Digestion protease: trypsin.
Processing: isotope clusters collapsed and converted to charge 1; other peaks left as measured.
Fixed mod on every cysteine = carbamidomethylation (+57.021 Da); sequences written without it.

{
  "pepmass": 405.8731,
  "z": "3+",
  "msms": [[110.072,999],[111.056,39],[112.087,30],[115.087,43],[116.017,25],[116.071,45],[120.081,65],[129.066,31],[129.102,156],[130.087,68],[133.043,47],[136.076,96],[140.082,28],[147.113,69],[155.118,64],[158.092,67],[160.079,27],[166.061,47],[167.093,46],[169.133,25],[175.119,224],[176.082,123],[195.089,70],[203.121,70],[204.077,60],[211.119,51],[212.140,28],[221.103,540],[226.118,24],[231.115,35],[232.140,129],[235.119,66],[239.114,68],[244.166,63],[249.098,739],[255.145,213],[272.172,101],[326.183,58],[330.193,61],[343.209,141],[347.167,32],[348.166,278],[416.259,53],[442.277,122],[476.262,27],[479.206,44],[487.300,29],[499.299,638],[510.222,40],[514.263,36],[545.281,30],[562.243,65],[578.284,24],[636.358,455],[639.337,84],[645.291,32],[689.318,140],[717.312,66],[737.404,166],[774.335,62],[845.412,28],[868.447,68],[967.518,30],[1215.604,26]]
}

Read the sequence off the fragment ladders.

The precursor ion (m/z 405.8731, charge 3+) has a neutral mass of 1214.597 Da.

With water plus a proton (19.018) as the starting point, the y ladder from the C-terminus reads:
y1 175.119: +156.101 = R
y2 272.172: +97.053 = P
y3 343.209: +71.037 = A
y4 442.277: +99.068 = V
y5 499.299: +57.022 = G
y6 636.358: +137.059 = H
y7 737.404: +101.046 = T
y8 868.447: +131.043 = M
y9 967.518: +99.071 = V
MH+ - last y ion: 248.09 = tentatively M(+15.99) + T, order unknown

For the b series, read from the N-terminus and start from a proton (1.007):
b2 249.098: +248.091 = tentatively M(+15.99) + T, order unknown
b3 348.166: +99.068 = V
b4 479.206: +131.040 = M
b6 717.312: +238.106 = tentatively H + T, order unknown
b7 774.335: +57.023 = G

Reading, N- to C-terminus: <gap 248.091>VMTHGVAPR (unresolved stretches are given as masses).

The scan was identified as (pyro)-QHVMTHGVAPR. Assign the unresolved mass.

248.091 Da is (pyro)-QH, whose residues add up to 248.091.
Whole peptide: calculated 1214.598 Da, measured 1214.597.

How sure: 0.99
What each peak is:
ion	m/z
Imm-H	110.072
Imm-R-17	112.087
y1-17	158.092
internal-HG-28	167.093
y1	175.119
internal-HG	195.089
internal-VM-28	203.121
internal-TH-28	211.119
a2	221.103
internal-VM	231.115
internal-TH	239.114
b2	249.098
y2-17	255.145
y2	272.172
y3-17	326.183
y3	343.209
b3	348.166
y4	442.277
b4	479.206
y5	499.299
b5-18	562.243
y6	636.358
a6	689.318
b6	717.312
y7	737.404
b7	774.335
y8	868.447
y9	967.518
precursor	1215.604